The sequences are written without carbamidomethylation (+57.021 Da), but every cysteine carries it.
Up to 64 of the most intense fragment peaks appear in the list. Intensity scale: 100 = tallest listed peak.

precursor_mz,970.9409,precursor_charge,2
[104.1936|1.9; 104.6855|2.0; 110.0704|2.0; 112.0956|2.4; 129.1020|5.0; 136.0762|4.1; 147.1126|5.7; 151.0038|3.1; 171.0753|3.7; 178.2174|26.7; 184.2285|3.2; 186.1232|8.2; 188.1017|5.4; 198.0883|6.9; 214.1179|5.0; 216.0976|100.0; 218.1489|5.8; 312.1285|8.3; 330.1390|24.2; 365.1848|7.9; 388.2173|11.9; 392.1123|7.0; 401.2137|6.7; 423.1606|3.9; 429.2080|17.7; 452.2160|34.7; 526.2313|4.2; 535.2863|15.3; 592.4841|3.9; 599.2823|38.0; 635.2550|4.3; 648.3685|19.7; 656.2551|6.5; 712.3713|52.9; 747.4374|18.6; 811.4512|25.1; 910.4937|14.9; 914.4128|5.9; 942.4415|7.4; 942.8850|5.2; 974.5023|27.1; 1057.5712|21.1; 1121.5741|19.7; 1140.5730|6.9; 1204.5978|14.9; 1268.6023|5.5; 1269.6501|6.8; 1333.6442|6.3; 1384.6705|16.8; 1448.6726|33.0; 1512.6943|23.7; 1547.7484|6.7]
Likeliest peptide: NTNVDEM[Oxidation]FYVLFSM[Oxidation]AK (confidence 0.99)
Modifications: oxidation on M7 and oxidation on M14; Molecular formula: C86H129N19O28S2; Mass error: -1.2 ppm; Precursor neutral mass: 1939.867 Da
Explained peaks:
129.1020: y1-H2O
136.0762: Imm-Y
147.1126: y1
186.1232: internal NV-CO
188.1017: a2
198.0883: b2-H2O
214.1179: internal NV
216.0976: b2
218.1489: y2
312.1285: b3-H2O
330.1390: b3
365.1848: y3
388.2173: y4-CH4SO
392.1123: internal DEM[Oxidation]
401.2137: a4
429.2080: b4
452.2160: y4
526.2313: b5-H2O
535.2863: y5-CH4SO
599.2823: y5
648.3685: y6-CH4SO
656.2551: b6-NH3
712.3713: y6
747.4374: y7-CH4SO
811.4512: y7
910.4937: y8-CH4SO
974.5023: y8
1057.5712: y9-CH4SO
1121.5741: y9
1204.5978: y10-CH4SO
1268.6023: y10
1333.6442: y11-CH4SO
1448.6726: y12-CH4SO
1512.6943: y12
1547.7484: y13-CH4SO

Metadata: Conditions of this sample: run type: standard; material: synthetic tryptic peptide pool. Acquisition details: instrument Orbitrap Fusion ETD, fragmentation HCD. Origin: chemical peptide synthesis.